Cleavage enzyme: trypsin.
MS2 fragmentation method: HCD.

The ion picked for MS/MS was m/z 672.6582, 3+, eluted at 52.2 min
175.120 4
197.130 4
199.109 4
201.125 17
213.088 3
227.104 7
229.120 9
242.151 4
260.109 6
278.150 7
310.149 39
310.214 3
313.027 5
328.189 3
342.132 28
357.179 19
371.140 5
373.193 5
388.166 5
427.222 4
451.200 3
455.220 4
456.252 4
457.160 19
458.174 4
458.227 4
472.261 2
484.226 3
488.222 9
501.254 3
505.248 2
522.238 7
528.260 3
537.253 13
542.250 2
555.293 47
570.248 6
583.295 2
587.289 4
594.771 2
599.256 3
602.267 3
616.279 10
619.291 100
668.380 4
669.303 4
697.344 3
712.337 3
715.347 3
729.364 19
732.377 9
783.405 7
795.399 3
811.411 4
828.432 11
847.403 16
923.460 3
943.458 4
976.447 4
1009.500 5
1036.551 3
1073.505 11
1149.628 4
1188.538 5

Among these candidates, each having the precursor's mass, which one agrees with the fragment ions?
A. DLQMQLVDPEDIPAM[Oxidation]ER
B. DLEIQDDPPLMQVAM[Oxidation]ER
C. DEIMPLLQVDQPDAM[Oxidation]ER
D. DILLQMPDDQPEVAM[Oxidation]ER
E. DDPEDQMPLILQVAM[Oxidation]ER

DLQMQLVDPEDIPAM[Oxidation]ER, candidate A.

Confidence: 99%
Fragment ions: 175.120 [y1] | 451.200 [y3] | 522.238 [y4] | 619.291 [y5] | 310.149 [y5 2+] | 732.377 [y6] | 847.403 [y7] | 976.447 [y8] | 1073.505 [y9] | 537.253 [y9 2+] | 1188.538 [y10] | 594.771 [y10 2+] | 229.120 [b2] | 357.179 [b3] | 488.222 [b4] | 616.279 [b5] | 729.364 [b6] | 828.432 [b7] | 943.458 [b8] | 555.293 [y5-CH4SO] | 602.267 [y5-NH3] | 278.150 [y5-CH4SO 2+] | 668.380 [y6-CH4SO] | 715.347 [y6-NH3] | 783.405 [y7-CH4SO] | 1009.500 [y9-CH4SO] | 599.256 [b5-NH3] | 712.337 [b6-NH3] | 811.411 [b7-NH3] | 201.125 [a2] | 199.109 [internal-PE-CO] | 213.088 [internal-DP] | 227.104 [internal-PE] | 242.151 [internal-LQ] | 260.109 [internal-QM] | 328.189 [internal-LVD] | 342.132 [internal-DPE] | 373.193 [internal-LQM] | 388.166 [internal-QMQ] | 455.220 [internal-PEDI] | 456.252 [internal-QLVD] | 457.160 [internal-DPED] | 472.261 [internal-MQLV] | 501.254 [internal-LQMQ]